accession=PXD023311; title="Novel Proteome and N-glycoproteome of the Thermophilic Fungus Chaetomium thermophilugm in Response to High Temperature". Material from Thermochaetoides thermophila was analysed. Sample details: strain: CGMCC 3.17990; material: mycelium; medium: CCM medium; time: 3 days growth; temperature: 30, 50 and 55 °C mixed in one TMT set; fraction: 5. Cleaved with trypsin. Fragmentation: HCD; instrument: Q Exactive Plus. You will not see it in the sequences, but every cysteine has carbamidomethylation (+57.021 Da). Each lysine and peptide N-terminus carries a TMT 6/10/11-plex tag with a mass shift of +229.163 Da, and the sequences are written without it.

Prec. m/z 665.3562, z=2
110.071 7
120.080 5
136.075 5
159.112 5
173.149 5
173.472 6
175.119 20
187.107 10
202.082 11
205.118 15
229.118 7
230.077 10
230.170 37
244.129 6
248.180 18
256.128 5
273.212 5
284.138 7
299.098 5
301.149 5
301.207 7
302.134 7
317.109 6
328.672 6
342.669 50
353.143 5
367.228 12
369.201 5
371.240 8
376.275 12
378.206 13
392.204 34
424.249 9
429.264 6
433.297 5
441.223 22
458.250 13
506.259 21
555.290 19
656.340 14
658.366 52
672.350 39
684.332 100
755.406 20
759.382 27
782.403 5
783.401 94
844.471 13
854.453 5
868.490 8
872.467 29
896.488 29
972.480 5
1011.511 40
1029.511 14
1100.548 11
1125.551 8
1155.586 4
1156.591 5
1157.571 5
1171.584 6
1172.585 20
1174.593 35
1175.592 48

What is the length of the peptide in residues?
A total of 10 residues.

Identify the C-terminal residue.
It is arginine (R).

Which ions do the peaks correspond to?
175.119: y1 +R, 458.250: y3 +PW, 658.366: y5 +SI, 972.480: y8 +AQD, 1029.511: y9 +G, 301.207: b1 +A, 429.264: b3 +GA, 672.350: b5 +QD, 759.382: b6 +S, 872.467: b7 +I, 441.223: y3-NH3, 854.453: b7-H2O, 273.212: a1, 844.471: a7, 230.170: tag ion

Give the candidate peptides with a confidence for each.
AGAQDSIPWR
Certainty: 99%
Probably mixed in: HGMEVLDNSV [z=2] - 205.118: y2, 424.249: b2, 555.290: b3, 684.332: b4, 783.401: b5, 896.488: b6, 1011.511: b7, 1125.551: b8